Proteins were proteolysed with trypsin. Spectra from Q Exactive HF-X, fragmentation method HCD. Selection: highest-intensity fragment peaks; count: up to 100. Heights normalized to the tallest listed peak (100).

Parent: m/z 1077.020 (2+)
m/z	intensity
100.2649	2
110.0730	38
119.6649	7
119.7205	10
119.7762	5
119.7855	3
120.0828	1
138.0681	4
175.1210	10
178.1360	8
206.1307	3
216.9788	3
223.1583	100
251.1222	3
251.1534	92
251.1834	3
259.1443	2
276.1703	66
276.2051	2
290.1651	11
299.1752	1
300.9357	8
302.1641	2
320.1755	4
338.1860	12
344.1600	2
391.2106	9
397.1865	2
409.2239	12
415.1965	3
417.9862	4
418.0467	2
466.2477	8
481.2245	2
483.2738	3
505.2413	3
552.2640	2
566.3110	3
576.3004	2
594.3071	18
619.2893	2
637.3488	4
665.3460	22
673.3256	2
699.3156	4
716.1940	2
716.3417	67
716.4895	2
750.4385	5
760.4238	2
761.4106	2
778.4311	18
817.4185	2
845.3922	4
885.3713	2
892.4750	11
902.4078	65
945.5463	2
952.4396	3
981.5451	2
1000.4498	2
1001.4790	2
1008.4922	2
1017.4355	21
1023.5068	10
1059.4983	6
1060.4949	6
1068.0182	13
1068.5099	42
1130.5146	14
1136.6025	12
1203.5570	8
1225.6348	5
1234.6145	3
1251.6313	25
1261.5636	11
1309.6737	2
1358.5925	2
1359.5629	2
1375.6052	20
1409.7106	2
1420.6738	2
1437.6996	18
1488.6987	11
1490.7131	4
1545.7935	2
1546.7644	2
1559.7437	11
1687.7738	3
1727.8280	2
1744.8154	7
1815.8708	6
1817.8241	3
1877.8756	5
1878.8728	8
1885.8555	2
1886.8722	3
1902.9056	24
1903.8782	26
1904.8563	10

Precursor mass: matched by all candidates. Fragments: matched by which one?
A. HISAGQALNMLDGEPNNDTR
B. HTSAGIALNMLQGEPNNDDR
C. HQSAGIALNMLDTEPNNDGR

Answer: A
Counting the matched b and y ions gives 25 for A, 3 for B and 16 for C.

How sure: confident, 99%
Identified fragments: 175.1210 is y1, 276.1703 is y2, 505.2413 is y4, 619.2893 is y5, 716.3417 is y6, 845.3922 is y7, 902.4078 is y8, 1017.4355 is y9, 1130.5146 is y10, 1261.5636 is y11, 1375.6052 is y12, 1488.6987 is y13, 1559.7437 is y14, 1744.8154 is y16, 1008.4922 is y19^2, 251.1534 is b2, 338.1860 is b3, 409.2239 is b4, 466.2477 is b5, 594.3071 is b6, 665.3460 is b7, 778.4311 is b8, 892.4750 is b9, 1136.6025 is b11, 1251.6313 is b12, 1437.6996 is b14, 1877.8756 is b18, 259.1443 is y2-NH3, 699.3156 is y6-NH3, 1358.5925 is y12-NH3, 1885.8555 is y18-NH3, 320.1755 is b3-H2O, 391.2106 is b4-H2O, 576.3004 is b6-H2O, 760.4238 is b8-H2O, 761.4106 is b8-NH3, 1234.6145 is b12-NH3, 1420.6738 is b14-NH3, 223.1583 is a2, 566.3110 is a6, 637.3488 is a7, 750.4385 is a8, 1409.7106 is a14, 1068.0182 is p-H2O^2, 1068.5099 is p-NH3^2, 299.1752 is int ALN, 344.1600 is int SAGQ, 110.0730 is imm H, 1878.8728 is b18 13C, 1886.8722 is y18-NH3 13C